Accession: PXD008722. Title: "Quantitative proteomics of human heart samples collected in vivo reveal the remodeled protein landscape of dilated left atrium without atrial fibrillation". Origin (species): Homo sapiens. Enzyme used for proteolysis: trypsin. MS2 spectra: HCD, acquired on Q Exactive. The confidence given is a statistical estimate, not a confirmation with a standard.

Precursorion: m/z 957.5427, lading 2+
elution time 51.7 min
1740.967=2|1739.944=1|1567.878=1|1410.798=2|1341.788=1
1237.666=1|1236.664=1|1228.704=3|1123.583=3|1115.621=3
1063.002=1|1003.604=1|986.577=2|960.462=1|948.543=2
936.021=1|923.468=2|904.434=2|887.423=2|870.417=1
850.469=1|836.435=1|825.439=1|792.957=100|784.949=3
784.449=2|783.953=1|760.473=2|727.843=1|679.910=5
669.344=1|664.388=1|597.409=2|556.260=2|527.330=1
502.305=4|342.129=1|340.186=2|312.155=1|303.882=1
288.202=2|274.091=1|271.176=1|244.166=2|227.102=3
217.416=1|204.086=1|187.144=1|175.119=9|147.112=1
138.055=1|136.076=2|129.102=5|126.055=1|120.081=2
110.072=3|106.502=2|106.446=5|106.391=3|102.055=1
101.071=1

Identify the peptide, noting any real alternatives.
ITDPEILESRYPVILR
Assignment confidence: 0.99

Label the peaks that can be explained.
ion	m/z
y1	175.119
y2	288.202
y5	597.409
y6	760.473
y8	1003.604
y8^2	502.305
y11^2	679.910
y13^2	792.957
y14^2	850.469
b5	556.260
b6	669.344
b15	1739.944
y2-17	271.176
y8-17	986.577
y9-17	1115.621
y10-17	1228.704
y11-17	1341.788
y13-17	1567.878
y13-18^2	783.953
y13-17^2	784.449
b3-18	312.155
a2	187.144
internal-PE	227.102
internal-PEI	340.186
internal-DPE	342.129
Imm-E	102.055
Imm-Y	136.076
y13-17^2 M+1	784.949

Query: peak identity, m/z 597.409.
m/z 597.409 corresponds to y5, i.e. the last 5 residues (PVILR), charge 1+.